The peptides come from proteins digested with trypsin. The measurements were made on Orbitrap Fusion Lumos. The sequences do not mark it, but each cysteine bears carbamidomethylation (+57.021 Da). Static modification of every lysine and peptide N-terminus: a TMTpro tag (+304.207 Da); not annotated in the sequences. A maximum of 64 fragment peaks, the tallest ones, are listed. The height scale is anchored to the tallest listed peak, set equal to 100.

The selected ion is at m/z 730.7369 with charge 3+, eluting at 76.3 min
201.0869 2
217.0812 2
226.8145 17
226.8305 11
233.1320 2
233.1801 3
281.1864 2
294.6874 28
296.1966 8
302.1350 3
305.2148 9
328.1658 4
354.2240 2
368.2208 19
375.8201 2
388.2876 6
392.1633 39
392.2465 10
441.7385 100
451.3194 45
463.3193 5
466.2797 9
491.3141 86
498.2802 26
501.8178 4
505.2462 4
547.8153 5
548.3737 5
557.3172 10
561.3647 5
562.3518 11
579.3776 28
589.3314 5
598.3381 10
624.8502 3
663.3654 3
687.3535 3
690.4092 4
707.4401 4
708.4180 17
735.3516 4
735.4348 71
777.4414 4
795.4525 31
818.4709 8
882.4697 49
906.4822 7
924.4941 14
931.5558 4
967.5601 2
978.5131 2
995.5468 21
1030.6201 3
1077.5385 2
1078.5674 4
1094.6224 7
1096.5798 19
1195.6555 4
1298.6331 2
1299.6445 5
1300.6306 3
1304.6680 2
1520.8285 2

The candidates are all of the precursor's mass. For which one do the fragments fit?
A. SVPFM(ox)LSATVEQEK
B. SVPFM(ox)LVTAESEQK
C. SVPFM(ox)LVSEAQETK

SVPFM(ox)LVTAESEQK, labeled B.

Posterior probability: 99%
Ion assignments: int AE at 201.0869, int ES at 217.0812, int TAE at 302.1350, tag ion at 305.2148, int PFM(ox) at 392.1633, b1 at 392.2465, y1 at 451.3194, a2 at 463.3193, b2 at 491.3141, int PFM(ox)L at 505.2462, y2-18 at 561.3647, y2-17 at 562.3518, y2 at 579.3776, y3-18 at 690.4092, a4 at 707.4401, y3 at 708.4180, b4 at 735.4348, y4-18 at 777.4414, y4 at 795.4525, b5-64 at 818.4709, b5 at 882.4697, y5-18 at 906.4822, y5 at 924.4941, b6-64 at 931.5558, a6 at 967.5601, y6-17 at 978.5131, b6 at 995.5468, b7-64 at 1030.6201, y7-18 at 1078.5674, b7 at 1094.6224, y7 at 1096.5798